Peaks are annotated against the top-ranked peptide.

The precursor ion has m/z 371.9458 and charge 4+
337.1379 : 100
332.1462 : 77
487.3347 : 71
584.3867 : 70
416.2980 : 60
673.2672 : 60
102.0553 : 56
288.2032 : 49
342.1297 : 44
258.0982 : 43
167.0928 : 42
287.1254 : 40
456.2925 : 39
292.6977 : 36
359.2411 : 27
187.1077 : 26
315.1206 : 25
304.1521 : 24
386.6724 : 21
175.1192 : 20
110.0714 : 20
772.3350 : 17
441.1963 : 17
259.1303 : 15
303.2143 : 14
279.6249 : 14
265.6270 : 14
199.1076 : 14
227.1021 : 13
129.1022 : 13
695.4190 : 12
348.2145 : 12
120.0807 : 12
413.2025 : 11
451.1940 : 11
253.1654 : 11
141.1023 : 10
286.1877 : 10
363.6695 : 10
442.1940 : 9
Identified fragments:
  337.1379 b5 2+
  332.1462 b2
  487.3347 y4
  584.3867 y5
  416.2980 y3
  673.2672 b5
  102.0553 imm. E
  342.1297 PED internal
  292.6977 y5 2+
  304.1521 a2
  386.6724 b6 2+
  110.0714 imm. H
  772.3350 b6
  441.1963 PEDV internal
  303.2143 y2
  279.6249 b4 2+
  199.1076 PE-CO internal
  227.1021 PE internal
  129.1022 y1-H2O
  695.4190 y6-H2O
  348.2145 y6-H2O 2+
  451.1940 b7 2+
  286.1877 y2-NH3
Best candidate: HH[Carbamidomethyl]PEDVEPALRK
Reliability: long shot
Lower-ranked matches: H[Carbamidomethyl]HPEDVEPALRK (long shot); [Carbamidomethyl]-HHPEDVEPALRK (long shot)
The fragments leave the site open.
Precursor neutral mass: 1483.754 Da

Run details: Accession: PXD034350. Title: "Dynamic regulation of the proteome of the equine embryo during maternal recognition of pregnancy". The analysed material came from Equus caballus. The protease here was trypsin. MS/MS on Q Exactive HF, fragmentation by HCD.